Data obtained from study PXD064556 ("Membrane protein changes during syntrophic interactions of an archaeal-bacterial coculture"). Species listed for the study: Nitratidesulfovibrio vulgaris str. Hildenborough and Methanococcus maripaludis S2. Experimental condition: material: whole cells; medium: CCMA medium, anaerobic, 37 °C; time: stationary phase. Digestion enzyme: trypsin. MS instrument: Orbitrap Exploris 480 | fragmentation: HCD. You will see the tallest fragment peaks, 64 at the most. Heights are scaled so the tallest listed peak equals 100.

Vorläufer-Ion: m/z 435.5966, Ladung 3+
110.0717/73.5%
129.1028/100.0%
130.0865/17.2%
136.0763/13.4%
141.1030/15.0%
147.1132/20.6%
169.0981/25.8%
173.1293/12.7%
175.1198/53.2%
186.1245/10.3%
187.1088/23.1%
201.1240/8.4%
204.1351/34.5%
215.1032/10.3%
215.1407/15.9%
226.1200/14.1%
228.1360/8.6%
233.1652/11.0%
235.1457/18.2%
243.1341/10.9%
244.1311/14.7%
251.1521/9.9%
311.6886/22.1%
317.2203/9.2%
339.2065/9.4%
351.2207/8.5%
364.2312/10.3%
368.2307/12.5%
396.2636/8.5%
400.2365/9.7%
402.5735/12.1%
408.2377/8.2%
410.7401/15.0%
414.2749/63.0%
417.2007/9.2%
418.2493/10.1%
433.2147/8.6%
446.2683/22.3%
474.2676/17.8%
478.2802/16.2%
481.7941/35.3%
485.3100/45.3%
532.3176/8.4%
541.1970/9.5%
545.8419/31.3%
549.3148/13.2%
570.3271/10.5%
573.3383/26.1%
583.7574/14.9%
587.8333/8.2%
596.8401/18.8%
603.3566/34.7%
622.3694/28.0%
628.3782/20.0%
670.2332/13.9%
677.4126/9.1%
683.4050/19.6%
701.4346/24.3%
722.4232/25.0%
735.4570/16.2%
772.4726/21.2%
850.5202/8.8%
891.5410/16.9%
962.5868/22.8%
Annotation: 110.0717 [imm(H)]; 129.1028 [y1-H2O]; 130.0865 [y1-NH3]; 141.1030 [internal AP-CO]; 147.1132 [y1]; 169.0981 [internal AP]; 186.1245 [y2-H2O]; 187.1088 [a2]; 204.1351 [y2]; 215.1032 [b2]; 228.1360 [internal AGV]; 244.1311 [internal DK]; 251.1521 [internal LH]; 311.6886 [y6++]; 317.2203 [y3]; 339.2065 [internal APLG]; 364.2312 [y11+++]; 368.2307 [y7++]; 396.2636 [y4-H2O]; 402.5735 [y12+++]; 410.7401 [b8++]; 414.2749 [y4]; 481.7941 [y10++]; 485.3100 [y5]; 545.8419 [y11++]; 570.3271 [b6]; 603.3566 [y12++]; 622.3694 [y6]; 683.4050 [b7]; 735.4570 [y7]; 891.5410 [y9]; 962.5868 [y10]
Proposed peptide: VDKAGVLHAPLGK (99%)
Formula: C59H101N17O16
Calculated mass: 1303.7612 Da
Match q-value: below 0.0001
Protein: Large ribosomal subunit protein uL1 (rplA, Q727D0)
Species: Nitratidesulfovibrio vulgaris
Precursor neutral mass: 1303.768 Da
Order not fixed by the main ion series: G5-V6